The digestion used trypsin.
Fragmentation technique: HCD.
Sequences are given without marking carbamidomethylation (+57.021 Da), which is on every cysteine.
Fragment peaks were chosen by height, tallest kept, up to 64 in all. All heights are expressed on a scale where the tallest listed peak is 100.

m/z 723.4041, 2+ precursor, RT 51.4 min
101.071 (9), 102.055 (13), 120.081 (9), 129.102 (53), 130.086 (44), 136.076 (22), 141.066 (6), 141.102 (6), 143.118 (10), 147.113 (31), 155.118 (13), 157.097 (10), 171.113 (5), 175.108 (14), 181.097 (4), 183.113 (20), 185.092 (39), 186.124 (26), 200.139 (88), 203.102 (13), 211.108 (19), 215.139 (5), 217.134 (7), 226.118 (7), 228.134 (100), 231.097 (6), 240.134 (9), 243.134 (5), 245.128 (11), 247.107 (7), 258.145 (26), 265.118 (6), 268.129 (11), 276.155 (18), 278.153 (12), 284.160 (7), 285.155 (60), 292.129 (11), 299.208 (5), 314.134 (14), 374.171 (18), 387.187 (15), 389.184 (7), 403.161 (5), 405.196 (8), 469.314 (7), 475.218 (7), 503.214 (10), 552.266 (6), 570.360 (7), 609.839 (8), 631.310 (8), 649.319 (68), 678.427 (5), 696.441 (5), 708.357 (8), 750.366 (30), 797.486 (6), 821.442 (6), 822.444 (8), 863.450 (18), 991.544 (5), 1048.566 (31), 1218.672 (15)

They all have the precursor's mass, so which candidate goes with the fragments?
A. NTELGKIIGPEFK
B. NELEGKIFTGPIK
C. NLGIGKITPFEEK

Result: C, NLGIGKITPFEEK.

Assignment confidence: 0.99
Matched peaks: 228.134 b2 | 200.139 a2 | 649.319 y5 | 285.155 b3 | 129.102 y1-H2O | 130.086 y1-NH3 | 147.113 y1 | 1048.566 y9 | 750.366 y6 | 258.145 y2-H2O | 186.124 int GK | 211.108 b2-NH3 | 276.155 y2 | 863.450 y7 | 374.171 int PFE | 1218.672 y11 | 387.187 y3-H2O | 102.055 E immonium | 245.128 int PF | 268.129 b3-NH3 | 503.214 int PFEE | 143.118 int LG-CO | 120.081 F immonium | 609.839 y11++ | 631.310 y5-H2O | 405.196 y3 | 475.218 int TPFE | 217.134 int PF-CO | 797.486 b8 | 552.266 y4 | 696.441 b7 | 678.427 b7-H2O | 991.544 y8 | 215.139 int IT | 171.113 int LG | 299.208 int IGK